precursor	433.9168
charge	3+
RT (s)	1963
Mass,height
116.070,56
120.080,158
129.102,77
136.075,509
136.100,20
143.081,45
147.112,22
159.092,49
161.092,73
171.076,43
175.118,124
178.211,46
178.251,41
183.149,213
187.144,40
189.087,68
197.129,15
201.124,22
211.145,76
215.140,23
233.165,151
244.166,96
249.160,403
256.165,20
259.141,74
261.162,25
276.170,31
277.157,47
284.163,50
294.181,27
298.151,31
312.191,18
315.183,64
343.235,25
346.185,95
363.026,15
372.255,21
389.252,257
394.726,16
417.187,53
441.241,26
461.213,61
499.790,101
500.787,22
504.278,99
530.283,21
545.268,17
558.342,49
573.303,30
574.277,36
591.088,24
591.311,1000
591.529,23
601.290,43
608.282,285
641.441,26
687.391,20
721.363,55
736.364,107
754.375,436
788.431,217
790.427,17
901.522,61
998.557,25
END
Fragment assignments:
147.112 y1 +K
244.166 y2 +P
372.255 y3 +K
558.342 y4 +W
687.391 y5 +E
788.431 y6 +T
394.726 y6^2
901.522 y7 +I
998.557 y8 +P
499.790 y8^2
189.087 b2 +ST
129.102 y1-18
171.076 b2-18
284.163 b3-18
161.092 a2
159.092 imm. W
Possible identities:
1) STLPITEWKPK, probability 99%
Modified residues: none; Intensity explained: 16%; Bonds covered: 9 of 10; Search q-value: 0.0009; Measured neutral mass: 1298.729 Da; Order not shown by the fragments: S1-T2

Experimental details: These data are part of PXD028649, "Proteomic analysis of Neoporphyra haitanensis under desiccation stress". The sample originates from Pyropia haitanensis. The study asks how the intertidal red alga Neoporphyra haitanensis responds at the protein level to desiccation and rehydration cycling. Thalli were air-dried to set relative water contents and then rehydrated. These runs compare fully hydrated thalli with thalli dried to 5% relative water content, using label-free proteomics. Sample conditions: material: thalli; treatment: hydrated (control). Protein digestion was performed with trypsin. Setup: Orbitrap Fusion Lumos, HCD.